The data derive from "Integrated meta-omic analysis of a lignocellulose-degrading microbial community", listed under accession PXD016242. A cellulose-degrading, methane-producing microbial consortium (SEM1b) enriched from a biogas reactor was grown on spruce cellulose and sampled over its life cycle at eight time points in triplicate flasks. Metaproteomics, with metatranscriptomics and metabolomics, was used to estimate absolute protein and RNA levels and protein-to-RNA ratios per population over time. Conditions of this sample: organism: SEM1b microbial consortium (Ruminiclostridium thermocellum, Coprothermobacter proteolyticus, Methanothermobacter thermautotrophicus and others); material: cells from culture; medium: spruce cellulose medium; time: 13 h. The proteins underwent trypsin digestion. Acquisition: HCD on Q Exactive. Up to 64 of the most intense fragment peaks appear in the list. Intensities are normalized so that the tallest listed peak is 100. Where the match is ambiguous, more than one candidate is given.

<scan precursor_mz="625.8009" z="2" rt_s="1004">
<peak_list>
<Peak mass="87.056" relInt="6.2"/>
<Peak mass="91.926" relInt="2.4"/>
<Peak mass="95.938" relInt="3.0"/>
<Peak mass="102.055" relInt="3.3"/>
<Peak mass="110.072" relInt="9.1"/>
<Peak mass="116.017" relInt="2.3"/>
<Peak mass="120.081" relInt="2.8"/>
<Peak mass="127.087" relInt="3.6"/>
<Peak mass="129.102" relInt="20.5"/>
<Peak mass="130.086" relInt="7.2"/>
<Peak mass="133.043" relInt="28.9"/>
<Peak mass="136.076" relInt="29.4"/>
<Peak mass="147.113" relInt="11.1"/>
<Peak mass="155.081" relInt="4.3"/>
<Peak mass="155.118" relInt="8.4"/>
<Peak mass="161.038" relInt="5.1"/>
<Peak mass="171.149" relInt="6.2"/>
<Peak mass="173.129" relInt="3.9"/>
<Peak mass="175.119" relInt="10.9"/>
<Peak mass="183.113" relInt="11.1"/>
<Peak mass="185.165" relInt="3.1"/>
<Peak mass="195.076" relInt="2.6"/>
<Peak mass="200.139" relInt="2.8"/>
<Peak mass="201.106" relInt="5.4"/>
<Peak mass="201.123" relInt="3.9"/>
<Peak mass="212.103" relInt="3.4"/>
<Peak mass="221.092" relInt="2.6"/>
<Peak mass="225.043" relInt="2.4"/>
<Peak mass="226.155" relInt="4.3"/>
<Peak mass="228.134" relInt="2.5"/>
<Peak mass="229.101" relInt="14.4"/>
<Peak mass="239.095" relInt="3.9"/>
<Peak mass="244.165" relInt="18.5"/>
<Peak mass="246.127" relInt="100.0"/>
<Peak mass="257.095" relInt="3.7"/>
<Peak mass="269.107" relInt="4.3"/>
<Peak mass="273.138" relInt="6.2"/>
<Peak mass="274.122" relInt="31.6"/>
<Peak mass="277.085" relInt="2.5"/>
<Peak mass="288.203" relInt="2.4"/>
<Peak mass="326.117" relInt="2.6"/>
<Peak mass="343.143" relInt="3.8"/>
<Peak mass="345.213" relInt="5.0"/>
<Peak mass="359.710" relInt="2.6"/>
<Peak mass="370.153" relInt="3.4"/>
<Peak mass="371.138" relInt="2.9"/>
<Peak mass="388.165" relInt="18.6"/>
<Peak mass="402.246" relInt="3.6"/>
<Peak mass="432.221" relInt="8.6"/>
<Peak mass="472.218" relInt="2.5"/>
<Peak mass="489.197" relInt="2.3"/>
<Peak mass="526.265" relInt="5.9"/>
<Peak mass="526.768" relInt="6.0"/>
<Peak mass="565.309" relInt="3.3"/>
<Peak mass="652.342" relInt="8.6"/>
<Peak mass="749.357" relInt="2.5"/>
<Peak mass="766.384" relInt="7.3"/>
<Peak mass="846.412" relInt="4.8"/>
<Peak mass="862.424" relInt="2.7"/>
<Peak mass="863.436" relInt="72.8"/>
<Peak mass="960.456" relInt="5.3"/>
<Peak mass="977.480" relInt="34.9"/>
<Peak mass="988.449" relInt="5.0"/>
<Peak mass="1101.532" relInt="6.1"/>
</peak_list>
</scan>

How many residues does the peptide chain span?
10 residues long.

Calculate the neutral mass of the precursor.
First m/z − 1.00728, then × 2: 1249.587 Da.

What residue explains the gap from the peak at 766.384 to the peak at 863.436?
A gap of 97.052 fits proline (P), residue mass 97.053.

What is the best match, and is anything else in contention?
* C[Carbamidomethyl]LNPNSYNLR 99%

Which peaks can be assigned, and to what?
175.119: y1, 288.203: y2, 402.246: y3, 565.309: y4, 652.342: y5, 766.384: y6, 863.436: y7, 432.221: y7++, 977.480: y8, 274.122: b2, 388.165: b3, 749.357: y6-NH3, 846.412: y7-NH3, 960.456: y8-NH3, 370.153: b3-H2O, 371.138: b3-NH3, 133.043: a1, 246.127: a2, 200.139: internal-LN-CO, 212.103: internal-NP, 228.134: internal-LN, 87.056: N immonium, 136.076: Y immonium

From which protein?
dCTP deaminase, dUMP-forming (dcd, L7VGK5, Thermoclostridium stercorarium), residues 26 to 35.